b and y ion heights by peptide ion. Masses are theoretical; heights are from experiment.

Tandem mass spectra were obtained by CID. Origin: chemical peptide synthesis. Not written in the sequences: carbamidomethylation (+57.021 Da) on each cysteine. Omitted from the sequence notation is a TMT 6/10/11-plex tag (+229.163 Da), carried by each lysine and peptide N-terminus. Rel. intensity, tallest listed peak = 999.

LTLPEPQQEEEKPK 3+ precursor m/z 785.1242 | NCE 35
343.254 130 b1
376.276 70 y1
415.797 160 y3(2+)
444.302 220 b2
473.328 360 y2
480.318 90 y4(2+)
544.839 150 y5(2+)
557.386 440 b3
609.361 50 y6(2+)
654.439 20 b4
673.390 100 y7(2+)
737.419 20 y8(2+)
830.586 80 y3
850.467 20 y10(2+)
898.993 999 y11(2+)
941.022 310 b12(2+)
955.535 120 y12(2+)
959.629 50 y4
989.549 30 b13(2+)
1006.059 230 y13(2+)
1008.593 50 b7
1088.672 70 y5
1136.651 30 b8
1217.714 50 y6
1265.694 60 b9
1345.773 30 y7
1394.736 40 b10
1523.779 70 b11
1570.884 20 y9

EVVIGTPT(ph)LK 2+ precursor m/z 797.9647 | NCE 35
359.213 140 b1
376.276 999 y1
458.281 230 b2
489.360 679 y2
519.794 20 y7(2+)
557.350 400 b3
569.328 60 y8(2+)
618.862 320 y9(2+)
670.374 839 y3
727.455 420 b5
767.427 320 y4
828.503 609 b6
868.474 50 y5
925.556 150 b7
1038.580 120 y7
1106.570 140 b8
1137.648 70 y8
1219.654 240 b9
1236.717 60 y9

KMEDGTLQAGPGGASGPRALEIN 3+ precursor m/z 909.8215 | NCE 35
359.738 20 b2(2+)
424.259 60 b3(2+)
481.773 819 b4(2+)
488.271 10 y4
510.283 40 b5(2+)
560.807 150 b6(2+)
587.428 30 b1
617.349 290 b7(2+)
619.828 90 y13(2+)
648.339 40 y14(2+)
681.379 999 b8(2+)
683.857 30 y15(2+)
715.410 10 y6
716.897 709 b9(2+)
718.469 110 b2
745.408 729 b10(2+)
747.887 70 y16(2+)
793.934 20 b11(2+)
804.429 30 y17(2+)
812.462 70 y7
822.445 160 b12(2+)
847.511 40 b3
850.956 110 b13(2+)
854.952 20 y18(2+)
869.484 130 y8
883.463 60 y19(2+)
886.474 160 b14(2+)
929.990 60 b15(2+)
940.977 10 y20(2+)
956.516 130 y9
958.501 40 b16(2+)
962.538 110 b4
1019.560 30 b5
1027.553 60 y10
1084.575 130 y11
1120.607 110 b6
1141.596 50 y12
1177.139 130 b20(2+)
1233.691 120 b7
1238.649 270 y13
1241.660 250 b21(2+)
1295.670 280 y14
1298.202 70 b22(2+)
1361.750 90 b8
1366.707 160 y15
1432.787 100 b9
1489.808 100 b10
1494.766 40 y16
1765.919 80 y19

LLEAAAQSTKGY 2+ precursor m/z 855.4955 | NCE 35
343.254 320 b1
456.338 300 b2
585.381 739 b3
596.361 190 y3
656.418 529 b4
697.408 210 y4
727.455 849 b5
736.448 999 b10(2+)
764.959 460 b11(2+)
784.440 490 y5
798.492 410 b6
912.499 330 y6
926.551 340 b7
983.536 599 y7
1013.583 130 b8
1054.573 500 y8
1114.631 50 b9
1125.610 679 y9
1254.653 410 y10
1367.737 420 y11